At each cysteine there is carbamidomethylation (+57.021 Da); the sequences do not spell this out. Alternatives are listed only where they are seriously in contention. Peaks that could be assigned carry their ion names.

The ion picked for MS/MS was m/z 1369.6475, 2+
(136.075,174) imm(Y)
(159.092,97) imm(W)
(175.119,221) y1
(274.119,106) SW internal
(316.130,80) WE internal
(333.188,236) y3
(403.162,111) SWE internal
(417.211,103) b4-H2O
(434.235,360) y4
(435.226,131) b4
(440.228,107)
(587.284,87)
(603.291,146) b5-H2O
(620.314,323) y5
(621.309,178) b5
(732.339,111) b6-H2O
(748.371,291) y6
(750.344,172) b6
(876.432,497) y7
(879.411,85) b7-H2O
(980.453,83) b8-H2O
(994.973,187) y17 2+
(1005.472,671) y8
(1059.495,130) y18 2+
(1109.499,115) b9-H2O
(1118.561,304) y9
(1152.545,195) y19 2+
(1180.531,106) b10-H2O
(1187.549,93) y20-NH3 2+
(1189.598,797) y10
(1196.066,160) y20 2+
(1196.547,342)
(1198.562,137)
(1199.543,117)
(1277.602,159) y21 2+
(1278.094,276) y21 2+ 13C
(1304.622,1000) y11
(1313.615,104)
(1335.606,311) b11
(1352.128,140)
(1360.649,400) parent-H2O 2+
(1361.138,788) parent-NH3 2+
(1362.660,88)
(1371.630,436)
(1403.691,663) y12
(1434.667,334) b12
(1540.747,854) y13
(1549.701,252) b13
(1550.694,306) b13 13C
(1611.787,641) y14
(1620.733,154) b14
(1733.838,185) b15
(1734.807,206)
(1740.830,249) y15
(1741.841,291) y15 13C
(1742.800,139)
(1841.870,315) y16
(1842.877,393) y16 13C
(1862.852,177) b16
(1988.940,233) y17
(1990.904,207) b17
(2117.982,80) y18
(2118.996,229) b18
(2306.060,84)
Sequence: LAYSWEFTEAHVDAIEQQWTGTR
Estimated confidence: 0.99
Other candidates: none close
Elemental formula: C124H176N32O39
Calculated mass: 2737.2772 Da
Matched intensity: 88%
Protein match: Ankyrin repeat and death domain-containing protein 1A (ANKDD1A, Q495B1)
Taxon: Homo sapiens
Neutral mass: 2737.280 Da

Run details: The sample was obtained from Homo sapiens. The digest was prepared with trypsin. Peptides were fragmented with HCD.